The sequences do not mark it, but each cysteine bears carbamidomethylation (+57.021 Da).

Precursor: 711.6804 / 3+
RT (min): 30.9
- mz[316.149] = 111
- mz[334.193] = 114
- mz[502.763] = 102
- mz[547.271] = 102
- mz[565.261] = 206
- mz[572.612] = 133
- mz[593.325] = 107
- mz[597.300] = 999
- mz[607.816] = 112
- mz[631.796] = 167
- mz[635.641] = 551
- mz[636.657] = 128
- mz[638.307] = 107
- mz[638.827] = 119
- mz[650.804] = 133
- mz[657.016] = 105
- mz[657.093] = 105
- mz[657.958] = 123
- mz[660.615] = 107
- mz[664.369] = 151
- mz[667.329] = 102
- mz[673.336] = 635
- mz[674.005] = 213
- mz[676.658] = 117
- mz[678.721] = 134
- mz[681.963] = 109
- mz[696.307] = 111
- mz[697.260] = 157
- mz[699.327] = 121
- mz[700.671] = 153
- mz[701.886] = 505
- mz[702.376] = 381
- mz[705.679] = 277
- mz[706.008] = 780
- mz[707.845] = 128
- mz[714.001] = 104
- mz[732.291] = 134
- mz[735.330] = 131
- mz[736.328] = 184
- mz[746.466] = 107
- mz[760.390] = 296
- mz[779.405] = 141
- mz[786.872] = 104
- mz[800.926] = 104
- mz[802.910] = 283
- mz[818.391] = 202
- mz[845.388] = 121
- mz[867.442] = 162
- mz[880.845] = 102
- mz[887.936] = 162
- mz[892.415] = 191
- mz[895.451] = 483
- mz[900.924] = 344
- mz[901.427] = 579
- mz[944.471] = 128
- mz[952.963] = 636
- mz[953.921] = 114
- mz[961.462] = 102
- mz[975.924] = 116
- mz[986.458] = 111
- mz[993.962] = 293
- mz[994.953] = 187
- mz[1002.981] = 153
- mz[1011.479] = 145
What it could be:
  DLDGQSDKRNPQDFALWK [0.99]
Modifications: none
Chemical formula: C93H141N27O31
Precursor mass error: -4.4 ppm
Share of listed intensity explained: 53%
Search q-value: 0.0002
Protein: Cysteine--tRNA ligase (cysS, A0ABY0LMX5)
Residues: 188-205
Residues the ladder does not order: G4-Q5, S6-D7, K8-N10, P11-Q12, F14-L16
Interpreted peaks:
- mz[316.149] = 111 (a_3)
- mz[334.193] = 114 (?)
- mz[502.763] = 102 (y_8^2)
- mz[547.271] = 102 (?)
- mz[565.261] = 206 (b_10^2)
- mz[572.612] = 133 (?)
- mz[593.325] = 107 (?)
- mz[597.300] = 999 (y_15^3)
- mz[607.816] = 112 (?)
- mz[631.796] = 167 (?)
- mz[635.641] = 551 (y_16^3)
- mz[636.657] = 128 (?)
- mz[638.307] = 107 (?)
- mz[638.827] = 119 (?)
- mz[650.804] = 133 (?)
- mz[657.016] = 105 (?)
- mz[657.093] = 105 (?)
- mz[657.958] = 123 (?)
- mz[660.615] = 107 (?)
- mz[664.369] = 151 (?)
- mz[667.329] = 102 (?)
- mz[673.336] = 635 (y_17^3)
- mz[674.005] = 213 (?)
- mz[676.658] = 117 (?)
- mz[678.721] = 134 (?)
- mz[681.963] = 109 (?)
- mz[696.307] = 111 (?)
- mz[697.260] = 157 (?)
- mz[699.327] = 121 (?)
- mz[700.671] = 153 (?)
- mz[701.886] = 505 (y_11^2)
- mz[702.376] = 381 (?)
- mz[705.679] = 277 (precursor-18^3)
- mz[706.008] = 780 (precursor-17^3)
- mz[707.845] = 128 (?)
- mz[714.001] = 104 (?)
- mz[732.291] = 134 (?)
- mz[735.330] = 131 (b_13^2)
- mz[736.328] = 184 (?)
- mz[746.466] = 107 (?)
- mz[760.390] = 296 (?)
- mz[779.405] = 141 (y_6)
- mz[786.872] = 104 (?)
- mz[800.926] = 104 (?)
- mz[802.910] = 283 (y_13^2)
- mz[818.391] = 202 (?)
- mz[845.388] = 121 (?)
- mz[867.442] = 162 (?)
- mz[880.845] = 102 (?)
- mz[887.936] = 162 (?)
- mz[892.415] = 191 (b_16-17^2)
- mz[895.451] = 483 (y_15^2)
- mz[900.924] = 344 (b_16^2)
- mz[901.427] = 579 (b_16^2 13C)
- mz[944.471] = 128 (?)
- mz[952.963] = 636 (y_16^2)
- mz[953.921] = 114 (?)
- mz[961.462] = 102 (?)
- mz[975.924] = 116 (?)
- mz[986.458] = 111 (?)
- mz[993.962] = 293 (b_17^2)
- mz[994.953] = 187 (?)
- mz[1002.981] = 153 (?)
- mz[1011.479] = 145 (?)

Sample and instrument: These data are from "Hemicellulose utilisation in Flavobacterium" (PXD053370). Organism: Flavobacterium sp. F52. The sample: material: whole cells; medium: minimal A medium with glucose. Proteins were proteolysed with trypsin. Run on Orbitrap Fusion.